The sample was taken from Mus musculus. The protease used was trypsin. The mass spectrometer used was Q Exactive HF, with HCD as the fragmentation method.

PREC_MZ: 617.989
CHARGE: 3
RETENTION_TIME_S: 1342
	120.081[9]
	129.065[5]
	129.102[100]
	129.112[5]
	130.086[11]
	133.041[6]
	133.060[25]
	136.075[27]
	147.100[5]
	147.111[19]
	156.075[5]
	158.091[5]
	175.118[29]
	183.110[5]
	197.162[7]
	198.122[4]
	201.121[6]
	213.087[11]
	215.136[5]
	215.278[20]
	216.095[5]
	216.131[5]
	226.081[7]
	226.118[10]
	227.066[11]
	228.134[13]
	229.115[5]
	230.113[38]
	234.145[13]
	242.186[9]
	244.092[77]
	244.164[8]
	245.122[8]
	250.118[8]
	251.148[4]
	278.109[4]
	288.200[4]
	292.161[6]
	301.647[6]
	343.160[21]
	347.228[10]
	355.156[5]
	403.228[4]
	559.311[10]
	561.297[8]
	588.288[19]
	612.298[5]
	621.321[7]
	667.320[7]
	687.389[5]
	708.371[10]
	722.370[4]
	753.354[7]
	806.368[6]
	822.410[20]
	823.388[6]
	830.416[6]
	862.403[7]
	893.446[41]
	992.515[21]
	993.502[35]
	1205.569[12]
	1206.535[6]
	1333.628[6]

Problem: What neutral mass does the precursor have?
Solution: 1850.945 Da. Working: subtract the proton mass 1.00728 from the m/z, then multiply by 3.

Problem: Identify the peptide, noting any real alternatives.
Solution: KLNYKPQEEYPDLSK
Match confidence: high, 99%
Close rivals: none in contention

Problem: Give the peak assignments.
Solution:
- y1, 147.111
- y2, 234.145
- y3, 347.228
- y5, 559.311
- y6, 722.370
- y10, 1205.569
- b2, 242.186
- b12^2, 753.354
- y1-18, 129.102
- y1-17, 130.086
- y2-18, 216.131
- b4-18^2, 251.148
- immonium Y, 136.075

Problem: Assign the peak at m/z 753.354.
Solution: m/z 753.354, ion b12^2, the first 12 residues (KLNYKPQEEYPD), charge 2+.

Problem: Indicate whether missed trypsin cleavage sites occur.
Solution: The count is 1, after K1.

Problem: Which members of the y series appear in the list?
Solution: y1, y2, y3, y5, y6 and y10.